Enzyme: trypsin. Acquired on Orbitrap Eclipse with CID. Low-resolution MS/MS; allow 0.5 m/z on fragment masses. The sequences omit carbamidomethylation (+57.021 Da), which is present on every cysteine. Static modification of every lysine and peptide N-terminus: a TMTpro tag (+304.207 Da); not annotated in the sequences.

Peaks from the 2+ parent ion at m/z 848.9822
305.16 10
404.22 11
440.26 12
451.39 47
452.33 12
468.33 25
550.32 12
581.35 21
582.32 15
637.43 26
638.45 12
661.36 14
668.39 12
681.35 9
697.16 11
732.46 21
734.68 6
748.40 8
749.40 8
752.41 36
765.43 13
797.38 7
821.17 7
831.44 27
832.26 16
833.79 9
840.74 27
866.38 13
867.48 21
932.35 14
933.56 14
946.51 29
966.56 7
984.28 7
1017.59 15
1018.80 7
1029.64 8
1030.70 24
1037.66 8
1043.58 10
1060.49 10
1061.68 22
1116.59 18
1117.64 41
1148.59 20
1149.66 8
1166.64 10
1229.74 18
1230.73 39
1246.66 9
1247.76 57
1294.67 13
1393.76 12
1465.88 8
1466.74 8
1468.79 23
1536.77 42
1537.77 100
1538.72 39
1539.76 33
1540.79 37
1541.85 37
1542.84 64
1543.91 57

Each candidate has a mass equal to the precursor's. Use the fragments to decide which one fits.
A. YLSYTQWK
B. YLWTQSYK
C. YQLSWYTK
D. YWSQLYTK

A, which is YLSYTQWK. Matched b and y ions stand at 14 for A, 6 for B, 4 for C and 5 for D.

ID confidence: almost certain
Fragment ions: 440.26 -> a1, 451.39 -> y1, 452.33 -> y1 M+1, 468.33 -> b1, 581.35 -> b2, 637.43 -> y2, 638.45 -> y2 M+1, 668.39 -> b3, 748.40 -> y3-NH3, 765.43 -> y3, 831.44 -> b4, 832.26 -> b4 M+1, 1029.64 -> y5, 1043.58 -> b6-NH3, 1060.49 -> b6, 1116.59 -> y6, 1229.74 -> y7, 1246.66 -> b7